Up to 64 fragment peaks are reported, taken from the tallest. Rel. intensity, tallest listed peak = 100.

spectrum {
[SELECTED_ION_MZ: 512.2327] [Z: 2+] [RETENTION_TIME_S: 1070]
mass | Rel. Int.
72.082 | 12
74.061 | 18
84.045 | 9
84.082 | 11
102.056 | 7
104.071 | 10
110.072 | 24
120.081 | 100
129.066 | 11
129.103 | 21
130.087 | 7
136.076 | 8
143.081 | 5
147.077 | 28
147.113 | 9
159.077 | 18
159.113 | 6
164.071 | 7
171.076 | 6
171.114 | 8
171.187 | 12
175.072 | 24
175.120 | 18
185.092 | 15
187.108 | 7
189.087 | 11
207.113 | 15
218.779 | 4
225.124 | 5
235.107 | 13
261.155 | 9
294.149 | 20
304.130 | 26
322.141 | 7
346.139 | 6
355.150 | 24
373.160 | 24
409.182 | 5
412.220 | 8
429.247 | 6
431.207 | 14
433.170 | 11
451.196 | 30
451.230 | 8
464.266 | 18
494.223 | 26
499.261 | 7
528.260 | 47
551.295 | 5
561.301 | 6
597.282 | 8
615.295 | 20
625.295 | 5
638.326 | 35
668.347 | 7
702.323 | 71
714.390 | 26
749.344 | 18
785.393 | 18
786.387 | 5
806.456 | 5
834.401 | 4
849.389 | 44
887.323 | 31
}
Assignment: SSFSSPHM(ox)K, probability 99%
Mods: oxidation on M8
Backbone bonds with an ion: 7 of 8
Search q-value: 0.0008
Protein match: DBIRD complex subunit ZNF326 (ZNF326, Q5BKZ1)
Protein positions: 158-166
Organism: Homo sapiens
Observed mass: 1022.451 Da
Matched peaks: 84.082 is imm K-NH3 | 110.072 is imm H | 120.081 is imm F | 129.103 is y1-H2O | 130.087 is y1-NH3 | 147.077 is a2 | 147.113 is y1 | 175.072 is b2 | 185.092 is internal SP | 207.113 is internal SF-CO | 235.107 is internal SF | 294.149 is y2 | 304.130 is b3-H2O | 322.141 is b3 | 409.182 is internal SSPH | 431.207 is y3 | 528.260 is y4 | 551.295 is y5-CH4SO | 597.282 is y5-H2O | 615.295 is y5 | 638.326 is y6-CH4SO | 702.323 is y6 | 785.393 is y7-CH4SO | 849.389 is y7

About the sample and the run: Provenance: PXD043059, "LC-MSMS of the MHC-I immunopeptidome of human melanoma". organism=Homo sapiens. Sample details: extract: MHC class I immunoprecipitated peptides. No protease digestion was performed before the peptides were measured. The experiment used orbitrap as its mass spectrometer.